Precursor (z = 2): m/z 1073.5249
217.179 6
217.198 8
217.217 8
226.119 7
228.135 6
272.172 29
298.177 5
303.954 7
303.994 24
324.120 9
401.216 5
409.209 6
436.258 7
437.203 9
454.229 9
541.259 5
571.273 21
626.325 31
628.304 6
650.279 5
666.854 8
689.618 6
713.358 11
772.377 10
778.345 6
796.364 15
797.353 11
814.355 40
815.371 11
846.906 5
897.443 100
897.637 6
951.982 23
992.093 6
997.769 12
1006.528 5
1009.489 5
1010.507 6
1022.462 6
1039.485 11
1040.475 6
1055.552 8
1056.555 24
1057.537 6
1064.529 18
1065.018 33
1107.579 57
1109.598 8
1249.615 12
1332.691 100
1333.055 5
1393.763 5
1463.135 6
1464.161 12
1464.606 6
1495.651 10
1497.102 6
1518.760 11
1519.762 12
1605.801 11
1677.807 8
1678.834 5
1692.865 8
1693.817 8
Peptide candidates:
1. QDPLSSGEPQPLPSSPGAEPR [high]
Mods: none
Calculated mass: 2145.0338 Da
Precursor error: +0.7 ppm
Cleavages seen: 13 of 20
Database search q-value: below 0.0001
Organism: Bos taurus
Observed mass: 2145.035 Da
Order not shown by the fragments: P3-L4, G7-E8, P9-Q10, P13-S14, P16-A18, P20-R21
What each peak is:
  1332.691 y13
  897.443 y9
  1107.579 y11
  814.355 b8
  1065.018 prec-NH3++
  626.325 y6
  272.172 y2
  951.982 y19++
  571.273 int. PLSSGE
  1064.529 prec-H2O++
  1249.615 b12
  1519.762 y15 13C
  1039.485 b10
  1518.760 y15
  713.358 y7
  1605.801 y16
  437.203 b4-NH3
  454.229 b4
  324.120 b3-NH3
  666.854 y13++
  226.119 int. PQ
  436.258 int. PQPL
  1022.462 b10-NH3
  628.304 b6
  1010.507 y10
  1009.489 y20++
  846.906 y17++
  541.259 b5
  298.177 int. PLS
  401.216 y3

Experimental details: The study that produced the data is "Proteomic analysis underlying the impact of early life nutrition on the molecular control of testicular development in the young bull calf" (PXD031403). The biological material was derived from Bos taurus. Sample details: material: testes parenchyma. Proteolysis: trypsin. The peptide ions were fragmented by HCD; the mass spectrometer was Q Exactive.